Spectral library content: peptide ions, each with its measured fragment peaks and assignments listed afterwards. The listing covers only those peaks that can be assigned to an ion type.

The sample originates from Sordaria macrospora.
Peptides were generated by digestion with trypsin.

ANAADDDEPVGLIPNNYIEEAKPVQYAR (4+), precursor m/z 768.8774
BEGIN PEAKS
254.150	0.017 (int(PVG))
257.125	0.029 (b3)
326.146	0.045 (int(PNN))
409.221	0.012 (y3)
489.209	0.058 (int(PNNY))
537.279	0.014 (y4)
602.295	0.029 (int(PNNYI))
673.239	0.014 (b7)
733.399	0.266 (y6)
784.269	0.016 (b8-H2O)
785.257	0.037 (b8-NH3)
802.283	0.077 (b8)
861.503	0.056 (y7)
899.339	0.022 (b9)
932.547	0.068 (y8)
1037.416	0.015 (b11-H2O)
1038.043	0.014 (y18++)
1038.399	0.019 (b11-NH3)
1055.424	0.137 (b11)
1061.575	0.073 (y9)
1151.493	0.029 (b12-NH3)
1168.510	0.089 (b12)
1190.616	0.182 (y10)
1303.704	0.122 (y11)
1466.773	0.023 (y12)
1580.807	0.075 (y13)
1694.856	0.053 (y14)
1774.872	0.081 (y15-NH3)
1791.904	1.000 (y15)
1905.001	0.068 (y16)
END PEAKS
ID confidence: firm, 99%

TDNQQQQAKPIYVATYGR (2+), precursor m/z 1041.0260
BEGIN PEAKS
175.119	0.144 (y1)
217.082	0.078 (b2)
232.140	0.226 (y2)
243.109	0.175 (int(NQ))
257.125	0.163 (int(QQ))
331.126	0.094 (b3)
371.168	0.095 (int(NQQ))
385.184	0.120 (int(QQQ))
395.206	0.241 (y3)
442.160	0.099 (b4-NH3)
459.183	0.361 (b4)
496.253	0.306 (y4)
567.291	0.855 (y5)
569.230	0.077 (b5-H2O)
570.217	0.229 (b5-NH3)
587.241	0.402 (b5)
666.359	0.396 (y6)
698.276	0.330 (b6-NH3)
715.301	0.304 (b6)
826.330	0.275 (b7-NH3)
829.420	0.494 (y7)
843.366	0.273 (b7)
867.460	0.097 (y15-NH3++)
896.388	0.099 (b8-H2O)
897.379	0.426 (b8-NH3)
914.395	0.362 (b8)
932.987	0.077 (y16++)
942.495	0.068 (y8)
1025.459	0.066 (b9-NH3)
1167.651	1.000 (y10)
1238.690	0.989 (y11)
1349.722	0.115 (y12-NH3)
1350.736	0.149 (y12-NH3 isotope)
1366.746	0.737 (y12)
1477.787	0.423 (y13-NH3)
1494.809	0.513 (y13)
1495.812	0.518 (y13 isotope)
1605.852	0.242 (y14-NH3)
1622.850	0.066 (y14)
END PEAKS
ID confidence: firm, 99%

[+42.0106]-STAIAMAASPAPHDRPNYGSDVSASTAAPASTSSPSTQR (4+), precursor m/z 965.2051
BEGIN PEAKS
284.123	0.055 (b3-H2O)
302.134	0.174 (b3)
415.218	0.148 (b4)
486.256	0.178 (b5)
588.310	0.114 (y5)
617.296	0.077 (b6)
675.342	0.092 (y6)
688.332	0.097 (b7)
759.373	0.054 (b8)
762.374	0.133 (y7)
846.401	0.019 (b9)
863.422	0.081 (y8)
950.454	0.178 (y9)
1021.491	0.074 (y10)
1100.531	0.060 (y11-H2O)
1118.541	1.000 (y11)
1189.578	0.110 (y12)
1240.568	0.025 (b25-NH3++)
1326.614	0.029 (b27-NH3++)
2152.972	0.050 (b21)
2252.025	0.110 (b22)
2393.081	0.033 (b24-NH3)
2410.114	0.044 (b24)
2580.173	0.082 (b26-H2O)
2652.191	0.049 (b27-NH3)
2723.252	0.031 (b28-NH3)
END PEAKS
ID confidence: firm, 99%